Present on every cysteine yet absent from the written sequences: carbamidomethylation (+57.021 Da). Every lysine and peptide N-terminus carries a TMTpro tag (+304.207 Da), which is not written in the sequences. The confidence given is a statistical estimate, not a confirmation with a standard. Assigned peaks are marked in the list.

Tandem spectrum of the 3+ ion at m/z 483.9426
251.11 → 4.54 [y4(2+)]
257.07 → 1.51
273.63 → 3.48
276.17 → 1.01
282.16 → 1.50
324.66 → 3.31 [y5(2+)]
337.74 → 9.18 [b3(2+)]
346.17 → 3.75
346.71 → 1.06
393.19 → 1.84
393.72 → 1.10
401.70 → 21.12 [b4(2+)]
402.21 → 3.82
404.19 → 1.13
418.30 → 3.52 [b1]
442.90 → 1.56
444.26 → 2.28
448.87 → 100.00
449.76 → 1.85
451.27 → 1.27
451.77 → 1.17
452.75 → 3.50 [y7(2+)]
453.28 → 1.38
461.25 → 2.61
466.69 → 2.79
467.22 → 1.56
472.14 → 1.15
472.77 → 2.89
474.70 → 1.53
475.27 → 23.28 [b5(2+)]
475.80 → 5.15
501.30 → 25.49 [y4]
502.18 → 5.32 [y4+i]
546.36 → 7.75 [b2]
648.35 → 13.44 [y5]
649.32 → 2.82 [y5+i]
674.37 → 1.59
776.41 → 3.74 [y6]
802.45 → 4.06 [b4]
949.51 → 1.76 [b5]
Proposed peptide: LQQQFPQTR
Posterior probability: 0.99
Other candidates: none
PTMs: only the fixed ones; Elemental formula: C58[13C]7H105N17[15N]2O18; Calculated monoisotopic mass: 1448.8061 Da; Error: -0.1 ppm; Explained intensity: 47%; Bond coverage: 5 of 8; Residues whose order the peaks leave open: P6-R9

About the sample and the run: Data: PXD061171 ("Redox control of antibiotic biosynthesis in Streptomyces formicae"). This one is from Streptomyces formicae. Sample conditions: material: whole-cell biomass; medium: SFM agar; time: 5 days growth. Digestion protease: trypsin. Fragmentation by CID; spectra measured on Orbitrap Eclipse. MS2 resolution: low (0.5 m/z tolerance).